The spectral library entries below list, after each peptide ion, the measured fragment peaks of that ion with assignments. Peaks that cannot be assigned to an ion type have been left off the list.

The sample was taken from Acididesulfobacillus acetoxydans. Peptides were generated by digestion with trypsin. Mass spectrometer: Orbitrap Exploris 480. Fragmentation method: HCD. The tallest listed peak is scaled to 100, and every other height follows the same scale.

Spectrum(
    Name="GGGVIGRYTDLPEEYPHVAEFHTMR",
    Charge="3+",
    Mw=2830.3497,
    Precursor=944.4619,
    msms={
    110.072: (10, "imm(H)"),
    136.076: (24, "imm(Y)"),
    175.120: (14, "y1"),
    207.126: (14, "int PH-CO"),
    227.104: (15, "int PE"),
    235.121: (35, "int PH"),
    243.148: (8, "a4"),
    271.142: (10, "b4"),
    334.190: (7, "int PHV"),
    356.147: (30, "int PEE"),
    407.208: (7, "y3"),
    519.212: (7, "int PEEY"),
    544.268: (10, "y4"),
    545.289: (6, "b11(2+)"),
    564.279: (27, "y9(2+)"),
    564.782: (28, "y9(2+) 13C"),
    604.298: (8, "y10-NH3(2+)"),
    612.805: (88, "y10(2+)"),
    613.306: (100, "y10(2+) 13C"),
    691.342: (15, "y5"),
    694.334: (18, "y11(2+)"),
    722.862: (8, "b14(2+)"),
    758.857: (8, "y12(2+)"),
    759.363: (12, "y12(2+) 13C"),
    820.385: (14, "y6"),
    871.909: (13, "y14(2+)"),
    872.406: (19, "y14(2+) 13C"),
    891.421: (77, "y7"),
    921.451: (18, "b17(2+)"),
    921.953: (35, "b17(2+) 13C"),
    928.458: (21, "y15(2+)"),
    928.956: (39, "y15(2+) 13C"),
    938.800: (30, "precursor-NH3(3+)"),
    976.491: (56, "b10"),
    990.490: (49, "y8"),
    1089.579: (59, "b11"),
    1127.541: (26, "y9"),
    1224.601: (69, "y10"),
    1315.671: (13, "b13"),
    1444.713: (30, "b14"),
    1445.712: (40, "b14 13C"),
    1579.777: (9, "a15"),
    1580.788: (12, "a15 13C"),
    1607.782: (34, "b15"),
    1608.782: (50, "b15 13C")
}
)
Confidence: 99%

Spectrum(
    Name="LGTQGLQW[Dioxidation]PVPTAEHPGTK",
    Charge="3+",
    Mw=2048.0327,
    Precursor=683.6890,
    msms={
    101.072: (5, "imm(Q)"),
    102.056: (5, "imm(E)"),
    110.072: (7, "imm(H)"),
    129.103: (22, "y1-H2O"),
    143.119: (5, "a2"),
    171.114: (6, "b2"),
    385.211: (5, "y4-NH3"),
    400.221: (6, "b4"),
    402.237: (14, "y4"),
    469.243: (22, "y9(2+)"),
    536.247: (13, "int PTAEH"),
    539.291: (5, "y5"),
    570.325: (6, "b6"),
    668.345: (5, "y6"),
    680.379: (5, "b7-H2O"),
    698.383: (10, "b7"),
    739.374: (8, "y7"),
    840.425: (8, "y8"),
    898.448: (11, "b8-H2O"),
    916.462: (18, "b8"),
    919.459: (9, "y9-H2O"),
    937.479: (100, "y9"),
    1133.593: (9, "y11")
}
)
Confidence: 90%

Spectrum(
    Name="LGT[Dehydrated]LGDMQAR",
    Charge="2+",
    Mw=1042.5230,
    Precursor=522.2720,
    msms={
    104.054: (2, "imm(M)"),
    141.067: (1, "int GT[Dehydrated]"),
    143.119: (2, "a2"),
    158.094: (2, "y1-NH3"),
    169.134: (13, "int T[Dehydrated]L-CO"),
    171.114: (3, "b2"),
    175.120: (7, "y1"),
    197.129: (8, "int T[Dehydrated]L"),
    226.156: (21, "a3"),
    246.157: (4, "y2"),
    254.152: (12, "b3"),
    339.241: (25, "a4"),
    357.189: (1, "y3-NH3"),
    367.238: (2, "b4"),
    369.179: (2, "int T[Dehydrated]LGD"),
    374.216: (6, "y3"),
    395.699: (3, "y7(2+)"),
    428.210: (2, "y8-H2O(2+)"),
    437.219: (15, "y8(2+)"),
    456.723: (3, "y9-H2O(2+)"),
    465.729: (44, "y9(2+)"),
    505.257: (22, "y4"),
    513.269: (1, "precursor-H2O(2+)"),
    513.764: (2, "precursor-NH3(2+)"),
    620.286: (16, "y5"),
    659.291: (2, "y6-H2O"),
    660.281: (3, "y6-NH3"),
    677.307: (100, "y6"),
    790.392: (21, "y7"),
    873.436: (2, "y8"),
    912.448: (1, "y9-H2O"),
    930.452: (20, "y9")
}
)
Confidence: 90%

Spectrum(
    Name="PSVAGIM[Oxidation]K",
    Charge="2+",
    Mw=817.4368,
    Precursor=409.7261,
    msms={
    129.103: (23, "y1-H2O"),
    130.087: (8, "y1-NH3"),
    147.113: (14, "y1"),
    157.098: (46, "a2"),
    159.113: (4, "int SV-CO"),
    167.082: (24, "b2-H2O"),
    171.113: (2, "int VA"),
    185.093: (57, "b2"),
    187.108: (2, "int SV"),
    228.136: (3, "int VAG"),
    230.151: (12, "y2-CH4SO"),
    242.151: (5, "int AGI"),
    256.167: (2, "a3"),
    266.151: (17, "b3-H2O"),
    276.138: (6, "y2-H2O"),
    284.162: (13, "b3"),
    294.150: (39, "y2"),
    315.168: (7, "int SVAG"),
    318.148: (4, "int GIM[Oxidation]"),
    327.206: (3, "a4"),
    341.220: (3, "int VAGI"),
    355.199: (6, "b4"),
    377.728: (34, "precursor-CH4SO(2+)"),
    389.187: (8, "int AGIM[Oxidation]"),
    394.211: (8, "b5-H2O"),
    400.257: (19, "y4-CH4SO"),
    400.721: (2, "precursor-H2O(2+)"),
    407.238: (6, "y3"),
    412.220: (7, "b5"),
    464.257: (26, "y4"),
    471.295: (33, "y5-CH4SO"),
    497.310: (7, "a6"),
    507.297: (6, "b6-H2O"),
    525.306: (8, "b6"),
    535.294: (56, "y5"),
    570.364: (35, "y6-CH4SO"),
    608.339: (2, "b7-CH4SO"),
    634.362: (46, "y6"),
    657.396: (75, "y7-CH4SO"),
    703.384: (6, "y7-H2O"),
    721.395: (100, "y7")
}
)
Confidence: 99%

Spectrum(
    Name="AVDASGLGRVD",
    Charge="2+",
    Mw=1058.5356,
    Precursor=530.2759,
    msms={
    143.119: (79, "a2"),
    159.078: (7, "int AS"),
    171.114: (38, "b2"),
    286.141: (33, "b3"),
    389.219: (4, "y3"),
    436.221: (4, "y9-H2O(2+)"),
    446.237: (24, "y4"),
    559.323: (11, "y5"),
    616.343: (42, "y6"),
    703.378: (67, "y7"),
    756.399: (8, "y8-H2O"),
    774.415: (36, "y8"),
    871.438: (7, "y9-H2O"),
    889.442: (100, "y9")
}
)
Confidence: 99%